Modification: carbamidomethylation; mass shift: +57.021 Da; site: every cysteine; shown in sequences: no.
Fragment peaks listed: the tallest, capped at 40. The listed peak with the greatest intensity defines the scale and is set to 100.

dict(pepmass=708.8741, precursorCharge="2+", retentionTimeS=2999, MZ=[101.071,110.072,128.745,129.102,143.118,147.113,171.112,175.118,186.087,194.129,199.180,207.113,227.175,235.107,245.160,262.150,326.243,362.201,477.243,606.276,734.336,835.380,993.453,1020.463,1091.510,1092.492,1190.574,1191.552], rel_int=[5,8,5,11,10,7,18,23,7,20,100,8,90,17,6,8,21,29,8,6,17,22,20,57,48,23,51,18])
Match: LIVAGQTQENTSR
Estimated probability: 0.99
Modifications: none
Calculated mass: 1415.7369 Da
Error: -2.3 ppm
Matched intensity: 74%
Bond coverage: 9 of 12
Measured neutral mass: 1415.734 Da
Residues whose order the peaks leave open: G5-Q6, N10-T11
Peaks accounted for: 199.180 (a2), 227.175 (b2), 1020.463 (y9), 1190.574 (y11), 1091.510 (y10), 175.118 (y1), 835.380 (y7), 326.243 (b3), 171.112 (int VA), 734.336 (y6), 143.118 (int VA-CO), 262.150 (y2), 477.243 (y4), 186.087 (int GQ), 606.276 (y5), 101.071 (immonium Q)

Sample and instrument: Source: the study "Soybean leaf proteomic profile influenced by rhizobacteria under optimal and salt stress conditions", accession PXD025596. Biological source: Glycine max. Soybean seeds were inoculated with the rhizobacteria Rhizobium sp. SL42, Hydrogenophaga sp. SL48, or both, with or without Bradyrhizobium japonicum, and grown under optimal or 150 mM NaCl conditions. Leaf proteomes were compared between inoculated and control plants to study growth promotion and salt stress responses. Recorded for this sample: material: leaf; setting: growth chamber, vermiculite; time: 28 days after planting. The proteins were cleaved with trypsin. Source instrument: Q Exactive HF.